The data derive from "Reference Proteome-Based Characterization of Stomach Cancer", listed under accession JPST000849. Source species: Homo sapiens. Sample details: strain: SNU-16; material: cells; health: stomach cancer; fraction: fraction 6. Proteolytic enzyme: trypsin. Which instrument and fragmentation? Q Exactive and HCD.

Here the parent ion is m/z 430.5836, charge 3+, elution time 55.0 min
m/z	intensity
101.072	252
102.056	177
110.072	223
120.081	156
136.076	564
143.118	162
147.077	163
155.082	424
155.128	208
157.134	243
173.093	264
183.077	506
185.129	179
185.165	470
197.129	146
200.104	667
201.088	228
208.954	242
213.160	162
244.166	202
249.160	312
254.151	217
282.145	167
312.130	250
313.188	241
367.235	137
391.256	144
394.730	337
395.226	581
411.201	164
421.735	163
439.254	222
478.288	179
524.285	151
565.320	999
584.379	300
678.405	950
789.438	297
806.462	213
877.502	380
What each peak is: 155.128 -> y1 +K[+8.0142], 391.256 -> y3 +HV, 478.288 -> y4 +S, 565.320 -> y5 +S, 678.405 -> y6 +I, 806.462 -> y7 +Q, 877.502 -> y8 +A, 439.254 -> y8^2+, 201.088 -> b2 +EA, 789.438 -> y7-17, 394.730 -> y7-18^2+, 183.077 -> b2-18, 282.145 -> b3-18, 395.226 -> b4-18, 102.056 -> a1, 173.093 -> a2, 157.134 -> int(IA-28), 185.129 -> int(IA), 185.165 -> int(VI-28), 200.104 -> int(AQ), 213.160 -> int(VI), 312.130 -> int(SSH), 313.188 -> int(IAQ), 411.201 -> int(SSHV), 101.072 -> imm. Q, 110.072 -> imm. H
Possible identities:
- EAVIAQISSHVK[+8.0142]	0.99
Molecular formula: C50[13C]6H96N14[15N]2O18; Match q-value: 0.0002; Measured neutral mass: 1288.729 Da; Stretches of unproven order: E1-A2, V3-I4, H10-V11